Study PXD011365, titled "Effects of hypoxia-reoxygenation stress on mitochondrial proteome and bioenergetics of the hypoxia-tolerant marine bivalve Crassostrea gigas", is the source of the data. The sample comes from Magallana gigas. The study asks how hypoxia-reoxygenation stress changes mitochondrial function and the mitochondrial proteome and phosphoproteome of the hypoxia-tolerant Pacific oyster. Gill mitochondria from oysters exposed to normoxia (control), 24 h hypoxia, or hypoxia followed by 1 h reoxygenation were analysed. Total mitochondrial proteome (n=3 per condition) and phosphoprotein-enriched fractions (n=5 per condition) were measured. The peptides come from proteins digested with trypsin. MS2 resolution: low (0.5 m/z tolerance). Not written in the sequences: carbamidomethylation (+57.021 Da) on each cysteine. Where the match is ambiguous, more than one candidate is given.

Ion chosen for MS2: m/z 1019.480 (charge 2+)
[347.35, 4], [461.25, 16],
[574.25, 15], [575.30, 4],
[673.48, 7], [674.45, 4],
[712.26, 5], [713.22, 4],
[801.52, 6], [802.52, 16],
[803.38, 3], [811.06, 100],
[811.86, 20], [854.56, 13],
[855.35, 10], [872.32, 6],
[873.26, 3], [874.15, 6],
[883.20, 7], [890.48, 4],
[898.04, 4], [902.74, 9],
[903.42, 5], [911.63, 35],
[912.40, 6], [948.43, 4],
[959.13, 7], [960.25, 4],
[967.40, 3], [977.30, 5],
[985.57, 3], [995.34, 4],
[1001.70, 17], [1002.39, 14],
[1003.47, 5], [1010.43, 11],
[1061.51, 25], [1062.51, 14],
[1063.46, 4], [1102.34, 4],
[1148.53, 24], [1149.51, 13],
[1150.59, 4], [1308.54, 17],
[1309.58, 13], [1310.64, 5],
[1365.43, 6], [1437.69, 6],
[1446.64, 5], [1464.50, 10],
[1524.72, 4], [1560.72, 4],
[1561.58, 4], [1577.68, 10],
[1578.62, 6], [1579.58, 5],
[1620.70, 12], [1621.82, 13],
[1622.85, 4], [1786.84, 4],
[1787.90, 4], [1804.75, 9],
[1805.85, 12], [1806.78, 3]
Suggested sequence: SEGGSPSQCSPYQVLNISK (confident, 99%)
Molecular formula: C85H136N24O32S | Calculated monoisotopic mass: 2036.9473 Da | Matched intensity: 67% | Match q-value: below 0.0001 | Order not fixed by the main ion series: S1-E2, P6-Q8, P11-Y12, N16-I17, S18-K19
Ion assignments: 811.06 [y14++], 911.63 [y17++], 1061.51 [y9], 1148.53 [y10], 1308.54 [y11], 461.25 [y4], 574.25 [y5], 1062.51 [y9 13C], 1621.82 [y14 13C], 854.56 [y15++], 1309.58 [y11 13C], 1149.51 [y10 13C], 1620.70 [y14], 1805.85 [b17 13C], 1010.43 [precursor-H2O++], 1464.50 [b14], 1577.68 [b15], 1804.75 [b17], 673.48 [y6], 801.52 [y7], 872.32 [b9-H2O], 1365.43 [b13], 1578.62 [b15 13C], 712.26 [b8-H2O], 977.30 [b10], 1446.64 [b14-H2O], 1787.90 [b17-H2O 13C], 575.30 [y5 13C], 1560.72 [b15-NH3], 1561.58 [b15-NH3 13C], 1786.84 [b17-H2O]